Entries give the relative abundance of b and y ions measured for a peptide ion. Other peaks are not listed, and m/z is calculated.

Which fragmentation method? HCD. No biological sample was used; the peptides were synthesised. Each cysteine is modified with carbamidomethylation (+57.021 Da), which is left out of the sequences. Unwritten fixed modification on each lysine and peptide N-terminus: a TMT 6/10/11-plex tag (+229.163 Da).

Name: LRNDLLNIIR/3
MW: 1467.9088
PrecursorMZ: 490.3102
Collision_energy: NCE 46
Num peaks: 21
175.119 659 y1
201.147 20 y3^2
250.181 170 b2^2
288.203 120 y2
307.203 100 b3^2
343.254 180 b1
364.716 999 b4^2
401.287 90 y3
421.258 210 b5^2
477.800 140 b6^2
515.330 230 y4
534.822 280 b7^2
613.398 20 b3
628.414 170 y5
728.425 110 b4
741.498 140 y6
841.509 50 b5
856.525 30 y7
954.593 30 b6
970.568 40 y8
1068.636 60 b7

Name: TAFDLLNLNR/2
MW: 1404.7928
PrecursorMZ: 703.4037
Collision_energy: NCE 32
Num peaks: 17
175.119 320 y1
289.162 50 y2
331.218 240 b1
402.255 230 b2
502.780 20 y8^2
516.289 70 y4
549.323 100 b3
629.373 70 y5
664.350 999 b4
742.457 969 y6
777.434 370 b5
857.484 110 y7
890.518 250 b6
1004.561 430 b7
1075.589 260 y9
1117.646 100 b8
1231.688 150 b9

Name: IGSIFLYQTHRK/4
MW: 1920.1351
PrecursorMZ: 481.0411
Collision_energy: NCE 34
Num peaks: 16
335.222 20 y3^2
343.254 20 b1
354.540 20 y6^3
376.276 50 y1
385.745 60 y4^2
392.235 30 y7^3
400.276 50 b2
441.257 60 y8^3
449.775 200 y5^2
487.308 480 b3
531.306 999 y6^2
587.848 829 y7^2
600.392 430 b4
661.383 450 y8^2
747.460 160 b5
860.544 20 b6

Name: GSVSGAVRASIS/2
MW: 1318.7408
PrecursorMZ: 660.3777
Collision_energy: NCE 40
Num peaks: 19
219.134 70 y2
287.192 220 b1
374.224 320 b2
472.280 430 b8^2
473.292 270 b3
507.798 70 b9^2
533.304 50 y5
551.314 450 b10^2
560.324 260 b4
607.856 190 b11^2
617.346 589 b5
632.373 40 y6
688.383 999 b6
760.431 120 y8
787.451 300 b7
847.463 170 y9
946.532 80 y10
1033.564 100 y11
1101.621 80 b10

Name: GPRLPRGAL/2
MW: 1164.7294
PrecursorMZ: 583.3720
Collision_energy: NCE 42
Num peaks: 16
132.102 595 y1
203.139 255 y2
260.160 64 y3
287.192 893 b1
327.218 106 b4^2
375.745 106 b5^2
416.262 106 y4
440.280 255 y8^2
453.795 893 b6^2
482.306 468 b7^2
513.314 999 y5
517.825 765 b8^2
540.346 446 b3
626.398 553 y6
653.430 85 b4
750.482 298 b5

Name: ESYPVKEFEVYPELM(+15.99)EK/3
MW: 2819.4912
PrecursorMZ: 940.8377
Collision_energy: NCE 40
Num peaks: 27
359.213 420 b1
376.276 500 y1
446.245 539 b2
496.270 20 y6^2
505.318 320 y2
581.847 180 b6^2
609.308 539 b3
646.369 390 b7^2
652.354 40 y3
719.903 270 b8^2
765.438 40 y4
784.424 999 b9^2
805.429 190 b5
833.958 330 b10^2
894.480 20 y5
915.490 150 b11^2
991.533 70 y6
1028.538 40 b13^2
1106.602 30 y14^2
1154.596 20 y7
1162.687 40 b6
1253.665 30 y8
1291.730 60 b7
1382.708 30 y9
1438.798 40 b8
1567.841 80 b9
1666.909 30 b10